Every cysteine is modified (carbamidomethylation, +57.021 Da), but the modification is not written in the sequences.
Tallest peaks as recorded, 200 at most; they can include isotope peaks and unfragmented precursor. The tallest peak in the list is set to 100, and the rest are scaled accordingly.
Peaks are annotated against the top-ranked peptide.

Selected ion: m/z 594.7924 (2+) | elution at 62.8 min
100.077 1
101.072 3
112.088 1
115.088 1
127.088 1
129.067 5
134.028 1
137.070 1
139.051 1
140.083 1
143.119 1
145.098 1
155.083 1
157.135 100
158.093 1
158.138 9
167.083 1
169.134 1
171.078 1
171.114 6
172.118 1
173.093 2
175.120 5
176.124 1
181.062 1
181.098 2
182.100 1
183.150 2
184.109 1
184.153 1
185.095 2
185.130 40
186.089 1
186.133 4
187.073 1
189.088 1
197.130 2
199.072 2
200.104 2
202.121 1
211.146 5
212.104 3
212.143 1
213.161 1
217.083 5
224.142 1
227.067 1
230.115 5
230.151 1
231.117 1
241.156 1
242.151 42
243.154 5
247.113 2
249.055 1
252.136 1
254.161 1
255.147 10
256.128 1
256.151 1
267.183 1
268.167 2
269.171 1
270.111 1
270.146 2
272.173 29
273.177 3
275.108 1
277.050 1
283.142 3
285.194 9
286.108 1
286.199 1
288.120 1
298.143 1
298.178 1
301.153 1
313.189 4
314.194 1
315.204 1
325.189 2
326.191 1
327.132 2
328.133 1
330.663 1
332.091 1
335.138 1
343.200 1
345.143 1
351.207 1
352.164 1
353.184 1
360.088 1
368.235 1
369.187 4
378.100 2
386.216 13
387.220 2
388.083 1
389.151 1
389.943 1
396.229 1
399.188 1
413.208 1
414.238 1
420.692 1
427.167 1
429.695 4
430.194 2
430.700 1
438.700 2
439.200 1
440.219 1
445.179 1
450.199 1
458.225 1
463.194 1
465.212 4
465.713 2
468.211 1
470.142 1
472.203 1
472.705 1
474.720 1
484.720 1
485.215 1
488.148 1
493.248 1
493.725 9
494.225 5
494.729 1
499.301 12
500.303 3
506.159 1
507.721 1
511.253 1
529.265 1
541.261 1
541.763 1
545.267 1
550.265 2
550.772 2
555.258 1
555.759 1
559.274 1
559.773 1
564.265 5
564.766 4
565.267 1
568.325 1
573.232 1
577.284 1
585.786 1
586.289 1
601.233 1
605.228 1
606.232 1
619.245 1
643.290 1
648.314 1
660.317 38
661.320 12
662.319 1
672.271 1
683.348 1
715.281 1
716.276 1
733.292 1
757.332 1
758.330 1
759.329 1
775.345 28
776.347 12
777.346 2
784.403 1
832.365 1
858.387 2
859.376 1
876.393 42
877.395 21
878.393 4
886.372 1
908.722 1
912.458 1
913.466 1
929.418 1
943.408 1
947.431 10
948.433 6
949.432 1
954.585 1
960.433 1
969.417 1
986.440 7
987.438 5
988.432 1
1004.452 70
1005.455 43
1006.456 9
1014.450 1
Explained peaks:
mz,ion
175.12,y1 +R
272.17,y2 +P
660.32,y5 +CLN(+0.98)
330.66,y5 2+
775.35,y6 +D
876.39,y7 +T
438.70,y7 2+
947.43,y8 +A
1004.45,y9 +G
559.27,y10 2+ +L
185.13,b2 +AL
242.15,b3 +G
313.19,b4 +A
414.24,b5 +T
529.27,b6 +D
158.09,y1-NH3
254.16,y2-H2O
255.15,y2-NH3
369.19,y3-H2O
643.29,y5-NH3
757.33,y6-H2O
858.39,y7-H2O
429.70,y7-H2O 2+
929.42,y8-H2O
465.21,y8-H2O 2+
986.44,y9-H2O
493.73,y9-H2O 2+
550.27,y10-H2O 2+
224.14,b3-H2O
396.23,b5-H2O
511.25,b6-H2O
157.14,a2
285.19,a4
585.79,prec-H2O 2+
101.07,GA-CO internal
129.07,GA internal
143.12,LG-CO internal
145.10,AT-CO internal
155.08,AT-H2O internal
171.11,LG internal
173.09,AT internal
189.09,TD-CO internal
199.07,TD-H2O internal
212.10,GAT-H2O internal
217.08,TD internal
230.12,GAT internal
270.11,ATD-H2O internal
288.12,ATD internal
343.20,LGAT internal
345.14,GATD internal
389.15,DCL internal
112.09,imm. R-NH3
158.14,a2 M+1
172.12,LG internal M+1
176.12,y1 M+1
186.13,b2 M+1
231.12,GAT internal M+1
243.15,b3 M+1
256.15,y2-NH3 M+1
273.18,y2 M+1
286.20,a4 M+1
314.19,b4 M+1
430.19,y7-H2O 2+ M+1
439.20,y7 2+ M+1
465.71,y8-H2O 2+ M+1
494.23,y9-H2O 2+ M+1
494.73,y9-H2O 2+ M+2
559.77,y10 2+ M+1
586.29,prec-H2O 2+ M+1
661.32,y5 M+1
662.32,y5 M+2
776.35,y6 M+1
777.35,y6 M+2
877.40,y7 M+1
878.39,y7 M+2
948.43,y8 M+1
949.43,y8 M+2
987.44,y9-H2O M+1
1005.46,y9 M+1
1006.46,y9 M+2
Peptide candidates:
- ALGATDCLN(+0.98)PR (near certain, 99%)
Mods: deamidation on N9
Molecular formula: C48H81N15O18S
Calculated monoisotopic mass: 1187.5605 Da
Precursor error: +8.2 ppm
Backbone bonds with an ion: 8 of 10
From protein: All-trans-retinol dehydrogenase [NAD(+)] ADH4 (ADH4, P08319)
Position in protein: 240-250
Protein's organism: Homo sapiens
Observed mass: 1187.570 Da
Residues whose order the peaks leave open: C7-N9

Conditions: Organism: Homo sapiens. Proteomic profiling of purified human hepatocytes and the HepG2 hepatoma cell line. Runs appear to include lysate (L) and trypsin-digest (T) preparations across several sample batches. Sample conditions: method: Q Exactive, LC-MS/MS. Proteins were proteolysed with trypsin. These are HCD spectra.